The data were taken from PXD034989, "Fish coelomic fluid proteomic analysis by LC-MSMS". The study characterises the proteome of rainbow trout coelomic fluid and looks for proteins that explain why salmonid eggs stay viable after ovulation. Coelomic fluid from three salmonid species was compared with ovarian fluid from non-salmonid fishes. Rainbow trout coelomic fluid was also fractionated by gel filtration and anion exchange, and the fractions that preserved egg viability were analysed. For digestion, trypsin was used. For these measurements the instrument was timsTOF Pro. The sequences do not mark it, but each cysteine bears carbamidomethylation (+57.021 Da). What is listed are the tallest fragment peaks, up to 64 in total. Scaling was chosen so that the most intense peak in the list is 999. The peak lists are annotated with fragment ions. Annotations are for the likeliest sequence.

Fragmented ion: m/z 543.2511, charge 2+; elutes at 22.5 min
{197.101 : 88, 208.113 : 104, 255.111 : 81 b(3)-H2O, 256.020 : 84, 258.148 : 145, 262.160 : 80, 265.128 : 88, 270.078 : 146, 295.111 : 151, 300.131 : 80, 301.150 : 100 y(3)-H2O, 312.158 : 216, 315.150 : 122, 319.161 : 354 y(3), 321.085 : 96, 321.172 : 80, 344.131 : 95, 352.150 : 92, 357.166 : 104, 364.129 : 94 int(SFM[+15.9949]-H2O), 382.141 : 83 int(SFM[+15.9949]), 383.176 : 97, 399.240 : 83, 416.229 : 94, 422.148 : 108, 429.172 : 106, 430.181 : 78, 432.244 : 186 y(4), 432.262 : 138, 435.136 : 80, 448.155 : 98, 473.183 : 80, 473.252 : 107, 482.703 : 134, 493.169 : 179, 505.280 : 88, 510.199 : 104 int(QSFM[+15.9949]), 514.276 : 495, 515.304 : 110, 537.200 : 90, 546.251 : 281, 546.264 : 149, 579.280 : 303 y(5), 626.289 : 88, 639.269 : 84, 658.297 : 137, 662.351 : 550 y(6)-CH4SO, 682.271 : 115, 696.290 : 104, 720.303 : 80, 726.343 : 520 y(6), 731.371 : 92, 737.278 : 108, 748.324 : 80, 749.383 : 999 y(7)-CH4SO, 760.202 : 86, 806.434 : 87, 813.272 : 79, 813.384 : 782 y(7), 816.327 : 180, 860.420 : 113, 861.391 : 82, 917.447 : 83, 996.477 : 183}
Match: SGQSFM[+15.9949]IDGK (confident)
Elemental formula: C45H72N12O17S | Theoretical neutral mass: 1084.4859 Da | Mass error: +1.6 ppm | Share of listed intensity explained: 40% | Backbone bonds with an ion: 5 of 9 | Precursor neutral mass: 1084.488 Da | Order taken from the database: S1-Q3, D8-K10